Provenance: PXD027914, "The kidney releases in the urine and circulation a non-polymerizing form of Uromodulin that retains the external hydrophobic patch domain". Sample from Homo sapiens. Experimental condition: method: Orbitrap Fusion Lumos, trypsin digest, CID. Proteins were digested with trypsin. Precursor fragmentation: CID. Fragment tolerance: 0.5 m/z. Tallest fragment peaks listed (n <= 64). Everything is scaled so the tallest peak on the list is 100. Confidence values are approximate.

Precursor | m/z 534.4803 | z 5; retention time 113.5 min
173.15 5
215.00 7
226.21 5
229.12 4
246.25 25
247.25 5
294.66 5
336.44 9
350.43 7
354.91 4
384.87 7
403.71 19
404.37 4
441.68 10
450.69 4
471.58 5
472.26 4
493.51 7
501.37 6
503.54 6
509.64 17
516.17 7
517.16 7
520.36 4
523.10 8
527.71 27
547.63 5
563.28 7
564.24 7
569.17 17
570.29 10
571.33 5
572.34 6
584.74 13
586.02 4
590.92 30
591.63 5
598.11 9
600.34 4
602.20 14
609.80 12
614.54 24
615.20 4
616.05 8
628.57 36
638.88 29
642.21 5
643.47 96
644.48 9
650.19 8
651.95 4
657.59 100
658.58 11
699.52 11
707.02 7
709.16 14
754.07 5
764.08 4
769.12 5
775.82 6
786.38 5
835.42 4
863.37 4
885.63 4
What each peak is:
215.00: b2
246.25: y2
403.71: y7^2
509.64: y13^3
563.28: y5
590.92: y15^3
628.57: y16^3 or b11^2
657.59: y17^3
699.52: b6
707.02: y12^2
754.07: b13^2
786.38: b7
885.63: y15^2
Best candidate: VDKDLQSLEDILHQVEN[Deamidated]KTSEVK, probability 55%; else VDKDLQSLEDILHQ[Deamidated]VENKTSEVK, probability 35%
The peaks do not settle the modification site.
Protein match: Fibrinogen gamma chain (FGG, P02679) | Position in protein: 62-84 | Precursor neutral mass: 2667.365 Da